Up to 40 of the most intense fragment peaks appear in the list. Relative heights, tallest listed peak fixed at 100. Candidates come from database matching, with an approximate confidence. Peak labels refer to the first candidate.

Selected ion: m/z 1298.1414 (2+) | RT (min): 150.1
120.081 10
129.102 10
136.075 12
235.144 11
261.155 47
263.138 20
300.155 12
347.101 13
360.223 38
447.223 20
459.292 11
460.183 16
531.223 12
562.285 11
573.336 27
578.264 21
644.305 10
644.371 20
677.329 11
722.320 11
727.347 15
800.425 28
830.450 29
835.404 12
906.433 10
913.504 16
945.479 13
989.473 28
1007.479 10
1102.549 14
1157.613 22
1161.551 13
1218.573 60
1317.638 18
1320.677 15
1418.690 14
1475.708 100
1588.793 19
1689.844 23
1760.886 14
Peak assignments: 261.155 y3 +GGK, 360.223 y4 +V, 459.292 y5 +V, 573.336 y6 +N, 644.371 y7 +A, 830.450 y8 +W, 945.479 y9 +D, 1161.551 y11 +SE, 1218.573 y12 +G, 1317.638 y13 +V, 1418.690 y14 +T, 1475.708 y15 +G, 1588.793 y16 +I, 1689.844 y17 +T, 1760.886 y18 +A, 263.138 b2 +YV, 562.285 b5 +LGE, 722.320 b6 +C(cam), 835.404 b7 +L, 906.433 b8 +A, 1007.479 b9 +T, 129.102 y1-H2O, 989.473 b9-H2O, 1102.549 b10-H2O, 235.144 a2, 300.155 int LGE, 347.101 int GEC(cam), 460.183 int LGEC(cam), 136.075 Imm-Y
Assignment: YVLGEC(cam)LATIGTVGSEDWANVVGGK
Confidence in the match: high, 99%
Modifications: carbamidomethylation on C6
Chemical formula: C114H179N29O38S
Monoisotopic mass: 2594.2687 Da
Error: -0.2 ppm
Intensity explained: 78%
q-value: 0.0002

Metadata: The sample: organism: microbial mat metagenome (Epsilon- and Gammaproteobacteria); material: filamentous microbial biofilm; setting: shallow-water marine gas vent, about 3 m depth; extract: total protein, Laemmli buffer and urea, in-gel trypsin digest; method: label-free nanoLC-MS/MS, C18, Q Exactive HF, data-dependent acquisition. The proteins had been digested by trypsin.